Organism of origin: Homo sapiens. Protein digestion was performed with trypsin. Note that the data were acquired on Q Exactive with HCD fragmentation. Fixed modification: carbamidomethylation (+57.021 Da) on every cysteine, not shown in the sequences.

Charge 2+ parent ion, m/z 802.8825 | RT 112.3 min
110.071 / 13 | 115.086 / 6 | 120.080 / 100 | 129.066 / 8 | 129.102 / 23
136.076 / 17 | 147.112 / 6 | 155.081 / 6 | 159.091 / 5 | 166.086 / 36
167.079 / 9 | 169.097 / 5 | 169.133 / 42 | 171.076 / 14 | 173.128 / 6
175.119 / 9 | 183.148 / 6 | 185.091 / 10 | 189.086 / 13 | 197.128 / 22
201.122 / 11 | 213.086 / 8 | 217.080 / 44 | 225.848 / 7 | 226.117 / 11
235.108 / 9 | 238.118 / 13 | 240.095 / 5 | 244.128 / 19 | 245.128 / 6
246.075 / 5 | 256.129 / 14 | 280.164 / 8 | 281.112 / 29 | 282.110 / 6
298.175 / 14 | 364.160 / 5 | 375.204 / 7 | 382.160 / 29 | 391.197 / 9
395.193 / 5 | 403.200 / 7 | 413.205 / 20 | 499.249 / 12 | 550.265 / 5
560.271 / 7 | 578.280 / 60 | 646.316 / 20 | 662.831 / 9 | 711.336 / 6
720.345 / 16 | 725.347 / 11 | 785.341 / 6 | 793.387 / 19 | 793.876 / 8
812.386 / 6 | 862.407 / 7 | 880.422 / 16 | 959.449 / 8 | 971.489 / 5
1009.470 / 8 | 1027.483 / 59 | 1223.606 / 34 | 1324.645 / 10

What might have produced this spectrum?
KDPSAFFSFPVTDF
Match probability: 99%

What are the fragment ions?
| m/z | ion |
|---|---|
| 166.086 | y1 |
| 281.112 | y2 |
| 382.160 | y3 |
| 578.280 | y5 |
| 725.347 | y6 |
| 812.386 | y7 |
| 959.449 | y8 |
| 244.128 | b2 |
| 499.249 | b5 |
| 646.316 | b6 |
| 793.387 | b7 |
| 880.422 | b8 |
| 1027.483 | b9 |
| 1223.606 | b11 |
| 1324.645 | b12 |
| 662.831 | b12++ |
| 720.345 | b13++ |
| 560.271 | y5-H2O |
| 226.117 | b2-H2O |
| 862.407 | b8-H2O |
| 1009.470 | b9-H2O |
| 711.336 | b13-H2O++ |
| 793.876 | precursor-H2O++ |
| 167.079 | internal-PS-H2O |
| 169.133 | internal-PV-CO |
| 173.128 | internal-VT-CO |
| 185.091 | internal-PS |
| 189.086 | internal-TD-CO |
| 197.128 | internal-PV |
| 201.122 | internal-VT |
| 213.086 | internal-DP |
| 217.080 | internal-TD |
| 235.108 | internal-FS |
| 238.118 | internal-PSA-H2O |
| 245.128 | internal-FP |
| 256.129 | internal-PSA |
| 280.164 | internal-PVT-H2O |
| 298.175 | internal-PVT |
| 550.265 | internal-PSAFF |
| 120.080 | immonium F |

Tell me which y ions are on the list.
y1, y2, y3, y5, y6, y7 and y8.